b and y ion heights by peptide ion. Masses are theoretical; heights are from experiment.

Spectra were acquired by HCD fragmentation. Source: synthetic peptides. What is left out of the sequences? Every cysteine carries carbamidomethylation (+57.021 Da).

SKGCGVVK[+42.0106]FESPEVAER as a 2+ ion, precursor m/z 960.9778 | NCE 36
175.119: 0.390 (y(1)); 216.134: 0.210 (b(2)); 273.156: 0.060 (b(3)); 375.199: 0.130 (y(3)); 433.186: 0.050 (b(4)); 474.267: 0.250 (y(4)); 490.208: 0.040 (b(5)); 589.276: 0.190 (b(6)); 603.310: 0.040 (y(5)); 688.345: 0.040 (b(7));
700.362: 0.370 (y(6)); 787.394: 0.600 (y(7)); 858.450: 0.060 (b(8)); 916.437: 0.410 (y(8)); 917.462: 0.050 (y(16)++); 1063.505: 1.000 (y(9)); 1233.611: 0.970 (y(10)); 1332.679: 0.780 (y(11)); 1431.748: 0.120 (y(12)); 1488.769: 0.320 (y(13));
1648.800: 0.050 (y(14)); 1705.821: 0.180 (y(15))

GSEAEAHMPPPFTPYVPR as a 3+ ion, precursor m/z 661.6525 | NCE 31
145.061: 0.030 (b(2)); 175.119: 0.020 (y(1)); 272.172: 0.090 (y(2)); 274.103: 0.020 (b(3)); 316.182: 0.390 (y(5)++); 341.643: 0.010 (b(7)++); 345.140: 0.010 (b(4)); 366.706: 0.070 (y(6)++); 371.240: 0.090 (y(3)); 407.163: 0.040 (b(8)++);
455.690: 0.160 (b(9)++); 474.183: 0.010 (b(5)); 488.766: 0.010 (y(8)++); 504.216: 0.210 (b(10)++); 534.303: 0.210 (y(4)); 537.293: 0.120 (y(9)++); 552.743: 0.080 (b(11)++); 585.819: 0.060 (y(10)++); 626.277: 0.020 (b(12)++); 631.356: 1.000 (y(5));
676.801: 0.020 (b(13)++); 682.279: 0.100 (b(7)); 732.404: 0.240 (y(6)); 813.320: 0.360 (b(8)); 879.472: 0.170 (y(7)); 910.372: 0.100 (b(9)); 976.525: 0.270 (y(8)); 1007.425: 0.030 (b(10)); 1073.578: 0.050 (y(9)); 1170.631: 0.100 (y(10));
1251.546: 0.040 (b(12)); 1352.594: 0.020 (b(13))

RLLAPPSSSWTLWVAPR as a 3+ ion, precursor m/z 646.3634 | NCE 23
175.119: 0.041 (y(1)); 272.172: 0.326 (y(2)); 276.187: 0.020 (b(5)++); 314.682: 0.082 (y(5)++); 343.209: 0.469 (y(3)); 368.229: 0.041 (b(7)++); 371.224: 0.041 (y(6)++); 383.277: 0.020 (b(3)); 421.748: 0.041 (y(7)++); 442.277: 0.531 (y(4));
454.314: 0.286 (b(4)); 455.261: 0.020 (b(9)++); 514.787: 0.041 (y(8)++); 548.301: 0.082 (b(10)++); 598.825: 0.347 (b(11)++); 628.357: 1.000 (y(5)); 655.367: 0.224 (b(12)++); 735.451: 0.061 (b(7)); 741.441: 0.367 (y(6)); 748.406: 0.306 (b(13)++);
797.941: 0.245 (b(14)++); 822.483: 0.102 (b(8)); 833.459: 0.143 (b(15)++); 834.449: 0.061 (y(15)++); 842.488: 0.367 (y(7)); 909.515: 0.204 (b(9)); 1028.568: 0.102 (y(8)); 1095.595: 0.061 (b(10)); 1115.600: 0.041 (y(9)); 1196.642: 0.082 (b(11));
1309.726: 0.122 (b(12))